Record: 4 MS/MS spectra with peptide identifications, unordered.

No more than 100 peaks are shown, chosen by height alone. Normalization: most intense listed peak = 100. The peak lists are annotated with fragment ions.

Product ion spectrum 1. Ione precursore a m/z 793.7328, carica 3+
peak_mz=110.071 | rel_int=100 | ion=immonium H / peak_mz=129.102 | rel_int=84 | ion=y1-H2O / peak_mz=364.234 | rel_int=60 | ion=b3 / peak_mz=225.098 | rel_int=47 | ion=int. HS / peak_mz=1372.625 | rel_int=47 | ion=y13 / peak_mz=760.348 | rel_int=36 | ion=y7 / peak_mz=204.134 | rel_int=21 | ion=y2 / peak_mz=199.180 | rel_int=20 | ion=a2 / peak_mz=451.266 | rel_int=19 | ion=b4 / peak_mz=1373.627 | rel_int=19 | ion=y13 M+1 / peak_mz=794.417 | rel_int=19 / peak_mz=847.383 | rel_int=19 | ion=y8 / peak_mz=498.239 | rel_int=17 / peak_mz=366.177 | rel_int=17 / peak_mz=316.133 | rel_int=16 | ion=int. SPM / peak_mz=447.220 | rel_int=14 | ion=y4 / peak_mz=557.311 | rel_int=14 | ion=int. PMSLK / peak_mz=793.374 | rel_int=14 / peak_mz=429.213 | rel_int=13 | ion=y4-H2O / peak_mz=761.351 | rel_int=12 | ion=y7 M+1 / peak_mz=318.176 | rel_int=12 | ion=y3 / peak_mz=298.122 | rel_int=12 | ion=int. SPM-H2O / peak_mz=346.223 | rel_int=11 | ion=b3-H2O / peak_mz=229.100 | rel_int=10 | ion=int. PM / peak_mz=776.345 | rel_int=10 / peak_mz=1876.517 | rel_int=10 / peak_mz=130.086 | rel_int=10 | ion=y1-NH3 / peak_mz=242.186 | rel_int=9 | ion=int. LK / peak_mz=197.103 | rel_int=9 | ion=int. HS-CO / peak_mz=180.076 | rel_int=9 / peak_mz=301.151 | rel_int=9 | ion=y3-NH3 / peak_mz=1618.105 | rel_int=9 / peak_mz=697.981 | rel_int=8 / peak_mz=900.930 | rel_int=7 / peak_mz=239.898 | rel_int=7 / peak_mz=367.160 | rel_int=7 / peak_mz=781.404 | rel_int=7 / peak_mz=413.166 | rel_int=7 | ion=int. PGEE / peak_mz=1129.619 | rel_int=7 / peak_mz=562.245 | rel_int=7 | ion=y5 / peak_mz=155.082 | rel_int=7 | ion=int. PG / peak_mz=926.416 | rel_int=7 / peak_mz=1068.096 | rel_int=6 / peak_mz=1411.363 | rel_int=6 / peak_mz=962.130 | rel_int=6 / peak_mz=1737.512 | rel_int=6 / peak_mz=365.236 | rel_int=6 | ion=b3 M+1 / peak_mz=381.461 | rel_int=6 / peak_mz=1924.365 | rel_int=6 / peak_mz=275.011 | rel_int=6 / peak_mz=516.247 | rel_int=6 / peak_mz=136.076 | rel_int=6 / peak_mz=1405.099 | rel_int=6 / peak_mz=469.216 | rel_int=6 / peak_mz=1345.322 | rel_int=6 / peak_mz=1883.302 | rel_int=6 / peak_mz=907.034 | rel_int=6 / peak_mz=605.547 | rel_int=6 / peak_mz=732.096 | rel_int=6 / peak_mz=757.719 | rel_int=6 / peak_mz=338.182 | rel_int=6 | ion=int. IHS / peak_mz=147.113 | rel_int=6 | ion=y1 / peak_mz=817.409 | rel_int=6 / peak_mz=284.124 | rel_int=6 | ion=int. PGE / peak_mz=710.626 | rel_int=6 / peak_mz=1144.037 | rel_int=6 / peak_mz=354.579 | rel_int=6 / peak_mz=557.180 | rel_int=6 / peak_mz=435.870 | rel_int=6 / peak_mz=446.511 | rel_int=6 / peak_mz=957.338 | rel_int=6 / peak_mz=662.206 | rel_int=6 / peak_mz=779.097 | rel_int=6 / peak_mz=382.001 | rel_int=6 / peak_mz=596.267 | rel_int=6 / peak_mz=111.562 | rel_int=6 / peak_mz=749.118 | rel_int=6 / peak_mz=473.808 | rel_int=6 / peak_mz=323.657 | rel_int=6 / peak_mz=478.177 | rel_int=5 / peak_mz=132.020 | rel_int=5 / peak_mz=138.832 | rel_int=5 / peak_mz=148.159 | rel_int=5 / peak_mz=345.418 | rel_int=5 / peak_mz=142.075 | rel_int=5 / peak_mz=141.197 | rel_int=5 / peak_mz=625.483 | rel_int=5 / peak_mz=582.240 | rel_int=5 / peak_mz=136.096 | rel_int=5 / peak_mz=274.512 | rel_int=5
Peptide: LIHSPMSLKPGEELSPTDENGK
Posterior probability: 0.90
PTMs: none
Precursor error: -0.9 ppm
Protein: Aldo-keto reductase family 1 member C3 (AKR1C3, P42330)

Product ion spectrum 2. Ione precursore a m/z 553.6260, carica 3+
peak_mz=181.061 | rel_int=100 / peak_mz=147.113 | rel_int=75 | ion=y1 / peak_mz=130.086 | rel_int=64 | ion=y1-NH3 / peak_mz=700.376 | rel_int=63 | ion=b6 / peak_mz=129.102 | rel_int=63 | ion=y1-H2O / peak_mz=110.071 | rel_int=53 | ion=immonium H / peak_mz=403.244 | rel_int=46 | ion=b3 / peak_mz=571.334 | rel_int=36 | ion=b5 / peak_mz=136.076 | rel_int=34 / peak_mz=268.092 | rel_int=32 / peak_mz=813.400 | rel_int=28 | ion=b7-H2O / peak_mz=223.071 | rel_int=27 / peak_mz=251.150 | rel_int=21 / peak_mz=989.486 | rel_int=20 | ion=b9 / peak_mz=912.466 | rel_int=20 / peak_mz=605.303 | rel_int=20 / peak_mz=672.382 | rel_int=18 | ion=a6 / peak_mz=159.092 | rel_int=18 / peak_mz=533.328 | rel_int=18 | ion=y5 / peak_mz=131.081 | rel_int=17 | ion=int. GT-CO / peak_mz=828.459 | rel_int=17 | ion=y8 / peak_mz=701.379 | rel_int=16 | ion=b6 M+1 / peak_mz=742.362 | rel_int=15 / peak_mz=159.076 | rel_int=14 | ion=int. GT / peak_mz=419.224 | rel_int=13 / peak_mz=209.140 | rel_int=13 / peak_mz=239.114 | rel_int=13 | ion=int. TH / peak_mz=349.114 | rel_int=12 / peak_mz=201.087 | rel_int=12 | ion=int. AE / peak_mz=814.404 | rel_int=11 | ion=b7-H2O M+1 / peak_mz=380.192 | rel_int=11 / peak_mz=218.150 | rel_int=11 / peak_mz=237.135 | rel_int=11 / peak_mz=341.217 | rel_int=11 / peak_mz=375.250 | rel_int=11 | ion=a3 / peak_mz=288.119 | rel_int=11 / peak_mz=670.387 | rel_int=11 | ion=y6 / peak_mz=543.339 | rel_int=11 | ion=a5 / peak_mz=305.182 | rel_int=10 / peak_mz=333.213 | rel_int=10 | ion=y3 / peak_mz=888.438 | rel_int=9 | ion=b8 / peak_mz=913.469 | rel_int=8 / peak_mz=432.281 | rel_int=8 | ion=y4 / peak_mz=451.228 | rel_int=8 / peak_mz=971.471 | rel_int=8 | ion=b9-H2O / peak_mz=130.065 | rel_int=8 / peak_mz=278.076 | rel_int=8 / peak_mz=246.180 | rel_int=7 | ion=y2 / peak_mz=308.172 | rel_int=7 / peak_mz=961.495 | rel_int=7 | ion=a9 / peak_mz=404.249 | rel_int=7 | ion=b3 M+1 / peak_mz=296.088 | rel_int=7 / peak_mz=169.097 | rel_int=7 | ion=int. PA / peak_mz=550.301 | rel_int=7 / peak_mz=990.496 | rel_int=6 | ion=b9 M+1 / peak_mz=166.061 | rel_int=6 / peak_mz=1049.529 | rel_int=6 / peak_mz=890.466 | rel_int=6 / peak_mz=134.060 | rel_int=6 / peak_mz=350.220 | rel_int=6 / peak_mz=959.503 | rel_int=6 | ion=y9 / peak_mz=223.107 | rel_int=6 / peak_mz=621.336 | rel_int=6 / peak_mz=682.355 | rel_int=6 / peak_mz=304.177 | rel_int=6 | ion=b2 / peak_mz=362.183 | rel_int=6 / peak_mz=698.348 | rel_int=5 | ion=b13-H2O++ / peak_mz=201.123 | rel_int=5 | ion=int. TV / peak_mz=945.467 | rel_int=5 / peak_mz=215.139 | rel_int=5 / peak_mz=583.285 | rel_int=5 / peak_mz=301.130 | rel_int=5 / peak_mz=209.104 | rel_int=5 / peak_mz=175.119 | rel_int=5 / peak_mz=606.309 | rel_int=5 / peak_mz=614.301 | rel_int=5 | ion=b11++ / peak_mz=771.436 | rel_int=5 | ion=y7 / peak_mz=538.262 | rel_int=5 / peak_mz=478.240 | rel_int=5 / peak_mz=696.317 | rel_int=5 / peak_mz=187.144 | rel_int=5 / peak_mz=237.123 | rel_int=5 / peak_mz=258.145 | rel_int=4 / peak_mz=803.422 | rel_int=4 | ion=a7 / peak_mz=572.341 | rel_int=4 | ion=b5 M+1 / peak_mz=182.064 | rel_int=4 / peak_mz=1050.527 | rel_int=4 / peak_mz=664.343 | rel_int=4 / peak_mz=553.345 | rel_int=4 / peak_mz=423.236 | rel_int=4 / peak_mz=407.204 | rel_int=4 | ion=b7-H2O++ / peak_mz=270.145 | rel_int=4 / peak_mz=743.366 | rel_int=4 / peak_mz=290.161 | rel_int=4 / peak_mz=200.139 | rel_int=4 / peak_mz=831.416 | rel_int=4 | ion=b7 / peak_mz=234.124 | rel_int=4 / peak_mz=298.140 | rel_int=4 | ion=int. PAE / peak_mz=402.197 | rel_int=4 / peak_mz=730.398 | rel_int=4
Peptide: RFVPAEMGTHTVSVK
Posterior probability: 0.99
PTMs: none
Precursor error: -2.9 ppm
Protein: Filamin-A (FLNA, P21333)

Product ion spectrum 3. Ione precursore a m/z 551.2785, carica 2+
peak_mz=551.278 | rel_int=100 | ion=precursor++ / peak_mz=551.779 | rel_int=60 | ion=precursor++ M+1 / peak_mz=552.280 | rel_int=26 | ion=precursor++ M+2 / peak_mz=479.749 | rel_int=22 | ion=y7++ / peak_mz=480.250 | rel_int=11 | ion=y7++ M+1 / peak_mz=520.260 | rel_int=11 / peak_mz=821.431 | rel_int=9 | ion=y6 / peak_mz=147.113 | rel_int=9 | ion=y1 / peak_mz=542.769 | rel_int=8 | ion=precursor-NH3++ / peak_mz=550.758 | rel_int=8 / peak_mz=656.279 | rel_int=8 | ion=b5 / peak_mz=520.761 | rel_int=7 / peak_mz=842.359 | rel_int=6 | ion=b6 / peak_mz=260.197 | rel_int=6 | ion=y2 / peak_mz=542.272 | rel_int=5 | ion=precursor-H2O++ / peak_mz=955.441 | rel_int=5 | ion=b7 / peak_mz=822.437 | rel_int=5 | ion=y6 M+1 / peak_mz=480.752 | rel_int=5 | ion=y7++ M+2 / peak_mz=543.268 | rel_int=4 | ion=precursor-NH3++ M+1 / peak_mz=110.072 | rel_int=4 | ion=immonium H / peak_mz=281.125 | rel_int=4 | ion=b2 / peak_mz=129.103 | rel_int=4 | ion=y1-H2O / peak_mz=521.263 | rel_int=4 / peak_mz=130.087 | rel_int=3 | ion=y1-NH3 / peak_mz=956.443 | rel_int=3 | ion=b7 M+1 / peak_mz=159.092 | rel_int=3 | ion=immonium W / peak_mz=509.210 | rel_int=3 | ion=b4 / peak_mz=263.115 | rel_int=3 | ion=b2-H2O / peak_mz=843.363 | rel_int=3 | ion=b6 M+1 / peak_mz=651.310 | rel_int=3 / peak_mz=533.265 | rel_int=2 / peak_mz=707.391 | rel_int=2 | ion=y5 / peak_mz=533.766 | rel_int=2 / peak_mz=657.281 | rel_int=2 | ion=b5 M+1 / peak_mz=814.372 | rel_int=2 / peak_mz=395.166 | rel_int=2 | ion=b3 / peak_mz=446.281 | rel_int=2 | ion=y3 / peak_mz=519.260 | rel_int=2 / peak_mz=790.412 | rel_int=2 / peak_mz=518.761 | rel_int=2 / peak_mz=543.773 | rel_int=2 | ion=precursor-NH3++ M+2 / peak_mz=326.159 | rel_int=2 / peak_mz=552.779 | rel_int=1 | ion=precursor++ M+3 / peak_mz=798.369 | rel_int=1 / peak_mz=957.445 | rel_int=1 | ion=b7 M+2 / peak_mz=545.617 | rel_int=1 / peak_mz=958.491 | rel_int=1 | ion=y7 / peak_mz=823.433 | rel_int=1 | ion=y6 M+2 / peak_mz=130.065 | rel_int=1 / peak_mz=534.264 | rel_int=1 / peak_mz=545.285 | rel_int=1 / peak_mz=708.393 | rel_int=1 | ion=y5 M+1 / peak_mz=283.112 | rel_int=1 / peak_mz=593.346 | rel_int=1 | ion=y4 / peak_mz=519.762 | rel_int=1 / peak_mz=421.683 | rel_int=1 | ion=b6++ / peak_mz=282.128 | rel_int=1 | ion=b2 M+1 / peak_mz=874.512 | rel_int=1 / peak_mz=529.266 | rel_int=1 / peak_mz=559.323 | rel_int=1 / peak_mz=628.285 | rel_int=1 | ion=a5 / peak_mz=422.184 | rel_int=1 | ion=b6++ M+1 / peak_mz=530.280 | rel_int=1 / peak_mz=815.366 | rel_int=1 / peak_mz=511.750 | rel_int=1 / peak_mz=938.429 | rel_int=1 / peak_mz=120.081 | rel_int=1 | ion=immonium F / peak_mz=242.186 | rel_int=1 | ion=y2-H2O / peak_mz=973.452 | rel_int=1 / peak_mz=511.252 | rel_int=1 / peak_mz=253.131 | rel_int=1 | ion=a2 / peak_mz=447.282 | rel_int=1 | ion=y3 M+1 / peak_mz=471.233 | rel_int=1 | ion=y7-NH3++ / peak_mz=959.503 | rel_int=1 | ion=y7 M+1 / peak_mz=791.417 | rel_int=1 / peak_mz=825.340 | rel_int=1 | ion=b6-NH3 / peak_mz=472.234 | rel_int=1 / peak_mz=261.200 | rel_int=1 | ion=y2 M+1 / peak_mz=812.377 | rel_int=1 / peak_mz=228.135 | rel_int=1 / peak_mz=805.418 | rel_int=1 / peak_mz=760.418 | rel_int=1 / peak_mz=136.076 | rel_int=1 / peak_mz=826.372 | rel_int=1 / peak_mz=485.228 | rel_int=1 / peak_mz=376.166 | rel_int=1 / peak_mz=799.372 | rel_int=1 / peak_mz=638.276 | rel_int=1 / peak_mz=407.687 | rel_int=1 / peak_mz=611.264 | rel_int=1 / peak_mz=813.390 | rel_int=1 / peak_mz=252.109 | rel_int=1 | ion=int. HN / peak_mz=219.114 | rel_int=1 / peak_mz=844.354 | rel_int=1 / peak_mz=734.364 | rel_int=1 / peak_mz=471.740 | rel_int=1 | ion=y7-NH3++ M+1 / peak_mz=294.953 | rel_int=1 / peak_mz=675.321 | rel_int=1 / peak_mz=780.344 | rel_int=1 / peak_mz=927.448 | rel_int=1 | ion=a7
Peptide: [Acetyl]-THNNFWLK
Posterior probability: 0.99
PTMs: acetylation on the N-terminus
Precursor error: +1.9 ppm
Protein: Sorting nexin-4 (SNX4, O95219)

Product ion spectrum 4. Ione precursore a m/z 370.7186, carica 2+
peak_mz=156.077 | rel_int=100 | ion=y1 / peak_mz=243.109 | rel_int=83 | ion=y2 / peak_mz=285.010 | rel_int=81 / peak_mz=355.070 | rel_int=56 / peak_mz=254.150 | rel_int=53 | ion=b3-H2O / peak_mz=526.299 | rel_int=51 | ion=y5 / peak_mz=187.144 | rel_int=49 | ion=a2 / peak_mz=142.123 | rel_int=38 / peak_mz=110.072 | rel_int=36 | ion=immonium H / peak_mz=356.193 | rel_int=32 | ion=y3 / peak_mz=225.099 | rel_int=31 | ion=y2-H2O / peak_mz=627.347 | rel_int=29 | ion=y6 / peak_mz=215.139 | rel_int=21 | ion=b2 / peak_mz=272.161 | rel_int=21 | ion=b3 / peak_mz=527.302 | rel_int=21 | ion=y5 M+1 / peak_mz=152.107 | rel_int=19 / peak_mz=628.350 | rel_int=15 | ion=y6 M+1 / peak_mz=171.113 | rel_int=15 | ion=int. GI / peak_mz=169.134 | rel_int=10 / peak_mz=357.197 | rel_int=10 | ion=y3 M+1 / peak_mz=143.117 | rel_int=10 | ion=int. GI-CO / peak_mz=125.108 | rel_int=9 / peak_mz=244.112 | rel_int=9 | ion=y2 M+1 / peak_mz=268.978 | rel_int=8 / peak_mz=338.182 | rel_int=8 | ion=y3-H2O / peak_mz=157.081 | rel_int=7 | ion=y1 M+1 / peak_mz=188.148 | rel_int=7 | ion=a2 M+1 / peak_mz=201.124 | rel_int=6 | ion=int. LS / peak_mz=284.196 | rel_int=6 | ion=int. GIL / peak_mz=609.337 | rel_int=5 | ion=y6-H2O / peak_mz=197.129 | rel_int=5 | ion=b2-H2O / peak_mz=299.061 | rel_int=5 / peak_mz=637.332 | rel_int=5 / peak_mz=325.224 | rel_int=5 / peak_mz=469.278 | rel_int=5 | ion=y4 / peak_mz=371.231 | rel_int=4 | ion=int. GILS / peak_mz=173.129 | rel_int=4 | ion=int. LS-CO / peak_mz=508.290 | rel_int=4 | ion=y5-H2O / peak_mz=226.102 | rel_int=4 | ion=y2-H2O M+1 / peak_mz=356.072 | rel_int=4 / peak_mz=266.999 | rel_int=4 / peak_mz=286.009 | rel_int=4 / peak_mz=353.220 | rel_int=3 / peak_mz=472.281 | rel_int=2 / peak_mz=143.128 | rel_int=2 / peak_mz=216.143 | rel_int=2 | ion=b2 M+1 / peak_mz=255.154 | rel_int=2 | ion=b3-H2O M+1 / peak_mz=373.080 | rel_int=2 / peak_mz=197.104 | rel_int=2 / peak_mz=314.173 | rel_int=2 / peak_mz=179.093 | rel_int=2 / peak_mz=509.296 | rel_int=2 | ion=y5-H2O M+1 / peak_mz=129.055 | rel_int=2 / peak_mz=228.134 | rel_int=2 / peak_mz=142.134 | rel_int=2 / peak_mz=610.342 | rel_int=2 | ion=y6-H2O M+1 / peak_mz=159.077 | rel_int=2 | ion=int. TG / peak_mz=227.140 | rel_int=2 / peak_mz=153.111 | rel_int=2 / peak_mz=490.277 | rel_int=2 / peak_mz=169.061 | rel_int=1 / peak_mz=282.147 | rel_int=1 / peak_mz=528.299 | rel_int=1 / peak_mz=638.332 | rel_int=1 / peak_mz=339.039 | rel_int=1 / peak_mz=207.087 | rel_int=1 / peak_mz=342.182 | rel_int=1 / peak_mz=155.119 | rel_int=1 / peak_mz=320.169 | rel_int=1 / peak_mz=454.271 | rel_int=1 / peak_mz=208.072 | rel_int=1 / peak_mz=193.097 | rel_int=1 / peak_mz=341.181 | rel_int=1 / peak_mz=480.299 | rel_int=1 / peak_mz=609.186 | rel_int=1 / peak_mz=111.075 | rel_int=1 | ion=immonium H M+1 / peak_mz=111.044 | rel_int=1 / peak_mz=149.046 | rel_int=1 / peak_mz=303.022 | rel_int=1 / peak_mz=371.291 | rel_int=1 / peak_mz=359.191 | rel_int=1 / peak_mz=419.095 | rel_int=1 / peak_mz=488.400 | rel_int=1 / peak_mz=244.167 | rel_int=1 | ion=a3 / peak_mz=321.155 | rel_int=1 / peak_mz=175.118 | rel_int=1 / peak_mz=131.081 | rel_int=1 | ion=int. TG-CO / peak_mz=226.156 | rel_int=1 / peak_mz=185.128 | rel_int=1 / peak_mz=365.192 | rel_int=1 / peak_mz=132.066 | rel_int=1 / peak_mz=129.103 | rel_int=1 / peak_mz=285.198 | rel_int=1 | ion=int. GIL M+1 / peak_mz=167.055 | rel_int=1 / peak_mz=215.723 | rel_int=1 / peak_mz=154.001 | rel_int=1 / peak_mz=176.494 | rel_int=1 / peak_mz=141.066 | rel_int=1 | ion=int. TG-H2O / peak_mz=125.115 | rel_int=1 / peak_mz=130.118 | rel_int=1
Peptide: LTGILSH
Posterior probability: 0.99
PTMs: none
Precursor error: -0.3 ppm
Protein: NAD-capped RNA hydrolase NUDT12 (NUDT12, Q9BQG2)

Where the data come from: Biological source: Homo sapiens. Fragmentation | HCD.